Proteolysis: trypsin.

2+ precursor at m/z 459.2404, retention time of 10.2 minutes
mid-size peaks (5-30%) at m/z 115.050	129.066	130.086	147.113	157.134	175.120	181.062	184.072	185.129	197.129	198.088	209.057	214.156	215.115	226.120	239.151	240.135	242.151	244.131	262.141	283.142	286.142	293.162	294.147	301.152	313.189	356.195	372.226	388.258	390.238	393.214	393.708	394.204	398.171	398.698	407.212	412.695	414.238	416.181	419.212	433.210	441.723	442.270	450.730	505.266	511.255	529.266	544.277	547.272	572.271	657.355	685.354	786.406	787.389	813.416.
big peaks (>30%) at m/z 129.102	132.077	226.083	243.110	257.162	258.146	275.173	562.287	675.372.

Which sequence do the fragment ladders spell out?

For precursor m/z 459.2404 and charge 2+: neutral mass 916.466 Da.

y series (read from the C-terminus; start 19.018, water plus a proton):
y1 147.113: +128.095 = K
y2 262.141: +115.028 = D
y3 390.238: +128.097 = K
y4 505.266: +115.028 = D
y5 562.287: +57.021 = G
y6 675.372: +113.085 = L/I
Taking the last y ion from MH+ leaves 242.10 = possibly N + Q (order not shown)

b series from the N-terminal end, starting value H+ (1.007):
b2 243.110: +242.103 = possibly N + Q (order not shown)
b3 356.195: +113.085 = L/I

Putting the steps together: <gap 242.103>LGDKDK. This is not a full sequence. Leu and Ile weigh the same, so both are written L.

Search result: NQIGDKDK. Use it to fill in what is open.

242.103: NQ, 242.102 by calculation
The whole peptide comes to 916.461 Da, against 916.466 measured.

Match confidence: 90%
Fragment matches: y5 at 562.287 | y6 at 675.372 | b2 at 243.110 | y1-18 at 129.102 | b2-17 at 226.083 | y3 at 390.238 | y2 at 262.141 | int(GDKD) at 416.181 | y1 at 147.113 | y7-17^2 at 393.708 | y7-17 at 786.406 | y5-18 at 544.277 | y7-18^2 at 393.214 | y2-18 at 244.131 | y1-17 at 130.086 | b3 at 356.195 | y4 at 505.266 | y6-18 at 657.355 | int(IGDK) at 414.238 | precursor-17^2 at 450.730 | int(GDK) at 301.152 | y3-18 at 372.226 | a2 at 215.115 | int(QI) at 242.151 | int(QI-28) at 214.156 | int(IGD) at 286.142